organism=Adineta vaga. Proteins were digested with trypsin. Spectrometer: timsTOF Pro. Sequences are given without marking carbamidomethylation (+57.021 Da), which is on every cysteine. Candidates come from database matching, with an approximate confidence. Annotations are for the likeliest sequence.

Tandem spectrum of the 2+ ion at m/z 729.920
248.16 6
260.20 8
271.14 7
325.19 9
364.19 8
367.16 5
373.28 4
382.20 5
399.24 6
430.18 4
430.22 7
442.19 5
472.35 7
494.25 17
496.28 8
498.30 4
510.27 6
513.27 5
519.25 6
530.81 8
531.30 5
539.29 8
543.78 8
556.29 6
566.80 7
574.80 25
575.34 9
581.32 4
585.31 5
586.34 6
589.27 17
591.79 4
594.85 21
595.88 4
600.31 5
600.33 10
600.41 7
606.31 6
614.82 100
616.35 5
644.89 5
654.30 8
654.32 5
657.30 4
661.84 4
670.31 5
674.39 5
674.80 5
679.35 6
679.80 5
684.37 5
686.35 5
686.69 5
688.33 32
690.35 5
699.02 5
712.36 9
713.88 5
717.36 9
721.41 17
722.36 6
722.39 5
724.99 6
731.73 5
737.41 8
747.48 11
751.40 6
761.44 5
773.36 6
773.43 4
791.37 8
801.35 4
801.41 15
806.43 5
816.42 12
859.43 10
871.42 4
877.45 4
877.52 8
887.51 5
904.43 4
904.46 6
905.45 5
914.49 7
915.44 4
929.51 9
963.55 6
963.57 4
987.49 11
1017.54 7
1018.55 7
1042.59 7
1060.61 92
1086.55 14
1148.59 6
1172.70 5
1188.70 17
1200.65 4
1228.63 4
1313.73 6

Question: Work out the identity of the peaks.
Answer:
260.20 → y(2) +IK
373.28 → y(3) +L
472.35 → y(4) +V
600.41 → y(5) +Q
747.48 → y(6) +F
963.55 → y(8) +SE
1060.61 → y(9) +P
530.81 → y(9)++
1188.70 → y(10) +K
594.85 → y(10)++
271.14 → b(3) +GNV
399.24 → b(4) +K
496.28 → b(5) +P
712.36 → b(7) +SE
859.43 → b(8) +F
430.22 → b(8)++
987.49 → b(9) +Q
494.25 → b(9)++
1086.55 → b(10) +V
543.78 → b(10)++
600.33 → b(11)++ +L
1042.59 → y(9)-H2O
586.34 → y(10)-NH3++
382.20 → b(4)-NH3
684.37 → a(7)
721.41 → precursor-NH3++
589.27 → internal-PSEFQ
688.33 → internal-PSEFQV

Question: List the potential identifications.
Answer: {"GNVKPSEFQVLIK": 0.99}

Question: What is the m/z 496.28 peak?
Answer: The peak at m/z 496.28 is the ion b(5), which here means the first 5 residues (GNVKP), charge 1+.

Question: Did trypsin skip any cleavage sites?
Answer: None.

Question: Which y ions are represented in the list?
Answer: y2, y3, y4, y5, y6, y8, y9 and y10.